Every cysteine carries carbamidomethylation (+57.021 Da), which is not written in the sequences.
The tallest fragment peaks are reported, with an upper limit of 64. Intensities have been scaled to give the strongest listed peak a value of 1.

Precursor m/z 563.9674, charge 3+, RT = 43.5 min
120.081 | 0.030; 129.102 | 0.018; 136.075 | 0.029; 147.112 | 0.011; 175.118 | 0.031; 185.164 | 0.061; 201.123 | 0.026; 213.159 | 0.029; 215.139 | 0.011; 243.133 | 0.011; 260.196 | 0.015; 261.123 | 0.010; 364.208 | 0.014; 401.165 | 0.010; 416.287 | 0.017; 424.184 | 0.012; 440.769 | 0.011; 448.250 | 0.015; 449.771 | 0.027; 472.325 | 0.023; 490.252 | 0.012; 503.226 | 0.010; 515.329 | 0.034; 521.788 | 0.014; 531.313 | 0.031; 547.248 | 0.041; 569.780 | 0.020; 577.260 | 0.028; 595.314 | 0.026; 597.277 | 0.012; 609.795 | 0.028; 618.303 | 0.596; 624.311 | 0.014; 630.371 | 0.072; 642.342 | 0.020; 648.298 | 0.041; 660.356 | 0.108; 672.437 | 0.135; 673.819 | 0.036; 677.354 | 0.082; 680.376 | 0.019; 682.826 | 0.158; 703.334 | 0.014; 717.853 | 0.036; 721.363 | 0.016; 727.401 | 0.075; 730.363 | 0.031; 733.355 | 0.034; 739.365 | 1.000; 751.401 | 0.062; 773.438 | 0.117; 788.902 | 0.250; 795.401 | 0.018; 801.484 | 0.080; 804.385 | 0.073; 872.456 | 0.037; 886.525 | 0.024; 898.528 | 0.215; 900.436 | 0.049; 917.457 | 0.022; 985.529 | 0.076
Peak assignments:
147.112 y1 +K
260.196 y2 +L
416.287 y4 +GV
531.313 y5 +D
660.356 y6 +E
773.438 y7 +L
886.525 y8 +L
733.355 b7
804.385 b8 +A
642.342 y6-H2O
900.436 b9-NH3
129.102 a2
120.081 F immonium
Top hit: GVKDEGFALLEDGVLK (prob. 90%)
Calculated mass: 1688.8985 Da | Mass error: -10.7 ppm | Backbone bonds with an ion: 8 of 15 | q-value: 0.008 | Protein: Uncharacterized protein (PPAR00522_LOCUS18239, A0A7S0YP96) | Residues: 83-98 | Measured neutral mass: 1688.880 Da | Order not fixed by the main ion series: G1-F7, G13-V14

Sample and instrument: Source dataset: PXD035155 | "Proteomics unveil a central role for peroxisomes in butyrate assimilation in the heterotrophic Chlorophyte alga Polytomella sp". The sample material stems from Polytomella sp. SAG 198.80. Sample conditions: strain: SAG 198.80; material: cells; medium: HBP medium with butyrate (1 gC/L); time: exponential growth phase. The proteins were cleaved with trypsin. Acquired on Q Exactive HF.